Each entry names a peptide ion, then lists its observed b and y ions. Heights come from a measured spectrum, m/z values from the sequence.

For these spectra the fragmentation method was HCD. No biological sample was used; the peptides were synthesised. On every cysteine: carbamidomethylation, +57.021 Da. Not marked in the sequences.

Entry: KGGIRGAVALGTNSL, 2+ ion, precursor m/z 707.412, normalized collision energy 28
1195.691,10 b13;
1081.648,25 b12;
980.600,33 b11;
923.578,74 b10;
810.494,57 b9;
739.457,41 b8;
675.367,13 y7;
641.865,100 b14^2+;
640.389,9 b7;
604.330,23 y6;
598.349,84 b13^2+;
541.327,42 b12^2+;
512.330,7 b5;
491.246,17 y5;
490.804,19 b11^2+;
462.293,18 b10^2+;
434.225,7 y4;
405.751,8 b9^2+;
356.229,2 b4;
333.177,20 y3;
219.134,20 y2;
132.102,7 y1

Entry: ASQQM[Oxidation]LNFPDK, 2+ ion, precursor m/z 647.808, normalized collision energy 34
1136.541,2 y9;
1008.482,12 y8;
936.424,1 b8;
880.423,17 y7;
733.388,25 y6;
675.313,1 b6;
620.304,22 y5;
562.229,3 b5;
506.261,38 y4;
504.745,2 y8^2+;
415.194,4 b4;
359.193,100 y3;
287.135,3 b3;
262.140,21 y2;
159.076,7 b2;
147.113,17 y1

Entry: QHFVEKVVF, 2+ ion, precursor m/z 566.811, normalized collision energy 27
867.497,35 y7;
769.399,8 b6;
720.429,9 y6;
641.304,10 b5;
621.361,15 y5;
502.782,18 y8^2+;
492.318,10 y4;
484.272,33 b8^2+;
434.737,22 b7^2+;
413.193,11 b3;
266.125,26 b2;
265.155,55 y2;
166.086,100 y1

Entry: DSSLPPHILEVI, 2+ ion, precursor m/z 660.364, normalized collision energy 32
1188.626,8 b11;
1117.662,4 y10;
1089.557,37 b10;
1030.630,3 y9;
960.515,6 b9;
917.545,100 y8;
847.431,9 b8;
820.493,7 y7;
734.347,5 b7;
723.440,12 y6;
459.276,2 y8^2+;
403.182,5 b4;
290.098,24 b3;
231.170,22 y2;
203.066,12 b2;
132.102,34 y1

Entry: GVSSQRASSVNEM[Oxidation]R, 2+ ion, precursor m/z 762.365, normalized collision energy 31
1367.633,6 y12;
1349.611,14 b13;
1202.576,100 b12;
1073.533,15 b11;
959.490,19 b10;
909.409,15 y8;
860.422,8 b9;
838.372,12 y7;
773.390,8 b8;
751.340,7 y6;
686.358,6 b7;
615.321,18 b6;
601.792,6 b12^2+;
597.288,4 y10^2+;
565.240,8 y4;
451.197,5 y3;
387.199,5 b8^2+;
322.154,66 y2;
244.129,4 b3;
175.119,43 y1;
157.097,9 b2

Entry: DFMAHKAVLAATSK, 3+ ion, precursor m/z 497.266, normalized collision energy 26
900.440,5 b8;
888.551,9 y9;
801.371,7 b7;
760.456,17 y8;
730.334,4 b6;
689.419,12 y7;
687.882,3 y13^2+;
614.348,100 y12^2+;
602.239,2 b5;
590.351,33 y6;
548.827,41 y11^2+;
542.784,3 b10^2+;
513.309,28 y10^2+;
507.265,5 b9^2+;
477.267,31 y5;
450.723,8 b8^2+;
444.779,6 y9^2+;
406.230,16 y4;
401.189,8 b7^2+;
394.143,6 b3;
335.193,7 y3;
295.679,4 y6^2+;
263.103,35 b2;
234.145,7 y2;
147.113,6 y1

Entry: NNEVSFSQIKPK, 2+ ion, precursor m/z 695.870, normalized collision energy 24
1162.647,21 y10;
1147.574,11 b10;
1033.604,49 y9;
1019.479,17 b9;
934.536,100 y8;
906.395,6 b8;
847.504,20 y7;
778.337,2 b7;
638.848,15 y11^2+;
613.403,4 y5;
581.827,13 y10^2+;
544.236,7 b5;
517.306,3 y9^2+;
485.345,7 y4;
457.204,34 b4;
372.261,27 y3;
358.136,79 b3;
244.166,65 y2;
229.093,51 b2;
147.113,2 y1

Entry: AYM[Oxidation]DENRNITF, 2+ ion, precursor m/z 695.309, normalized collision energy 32
1224.531,5 b10;
1155.510,44 y9;
1123.484,40 b9;
1010.400,96 b8;
1008.474,100 y8;
896.357,14 b7;
893.448,36 y7;
764.405,41 y6;
650.362,12 y5;
612.769,4 b10^2+;
562.245,9 b9^2+;
505.703,27 b8^2+;
497.170,12 b4;
448.682,7 b7^2+;
382.143,16 b3;
267.134,99 y2;
235.108,48 b2;
166.086,63 y1

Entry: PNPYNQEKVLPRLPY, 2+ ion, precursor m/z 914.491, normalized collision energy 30
1616.880,9 y13;
1519.827,2 y12;
1356.763,13 y11;
1242.720,8 y10;
1183.611,9 b10;
1114.662,12 y9;
1070.526,8 b9;
985.619,16 y8;
971.458,4 b8;
865.965,18 y14^2+;
857.524,17 y7;
843.363,2 b7;
808.943,100 y13^2+;
775.428,7 b13^2+;
758.456,26 y6;
718.886,2 b12^2+;
714.321,2 b6;
678.885,5 y11^2+;
645.372,42 y5;
586.262,3 b5;
548.319,3 y4;
472.219,2 b4;
309.156,2 b3;
279.134,9 y2;
212.103,19 b2;
182.081,3 y1